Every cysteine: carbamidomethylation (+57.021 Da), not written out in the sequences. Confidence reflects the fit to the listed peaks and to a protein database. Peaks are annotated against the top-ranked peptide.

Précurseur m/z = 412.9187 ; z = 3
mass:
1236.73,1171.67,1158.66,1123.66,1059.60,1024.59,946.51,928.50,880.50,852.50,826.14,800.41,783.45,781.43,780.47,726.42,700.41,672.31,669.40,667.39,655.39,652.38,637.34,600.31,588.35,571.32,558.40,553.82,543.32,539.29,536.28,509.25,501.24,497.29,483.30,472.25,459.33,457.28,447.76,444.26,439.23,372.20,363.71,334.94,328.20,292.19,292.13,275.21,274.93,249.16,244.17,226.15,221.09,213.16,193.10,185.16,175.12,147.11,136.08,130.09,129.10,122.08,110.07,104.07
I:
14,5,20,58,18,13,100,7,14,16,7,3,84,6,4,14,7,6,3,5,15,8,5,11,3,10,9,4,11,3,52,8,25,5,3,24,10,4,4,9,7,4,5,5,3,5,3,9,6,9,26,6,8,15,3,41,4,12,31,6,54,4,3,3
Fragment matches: 147.11 [y1+ +K], 244.17 [y2+ +P], 457.28 [y4+ +NV], 1024.59 [y9+], 1123.66 [y10+ +V], 213.16 [b2+ +IV], 652.38 [b6+], 780.47 [b7+ +K], 447.76 [b8++ +N], 497.29 [b9++ +V], 129.10 [y1-H2O+], 130.09 [y1-NH3+], 226.15 [y2-H2O+], 553.82 [y10-NH3++], 185.16 [a2+], 1236.73 [precursor+]
Ranked matches: {"IVRPADKNVPK": 0.99}
Mods: none
Monoisotopic mass: 1235.7350 Da
Explained intensity: 30%
Backbone bonds with an ion: 7 of 10
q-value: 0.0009
Species: Homo sapiens
Precursor neutral mass: 1235.734 Da
Order not fixed by the main ion series: R3-D6

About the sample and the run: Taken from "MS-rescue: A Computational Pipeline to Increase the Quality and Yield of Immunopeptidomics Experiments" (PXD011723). The sample originates from Homo sapiens. Detergent lysis, W6/32 anti-HLA class I immunoprecipitation, acid elution, reversed-phase prefractionation pooled into two fractions (odd/even), nano-UPLC-MS/MS on Orbitrap Fusion Lumos, unspecific cleavage, label-free. The analysis was done without digesting the sample with a protease. Spectra from Orbitrap Fusion Lumos.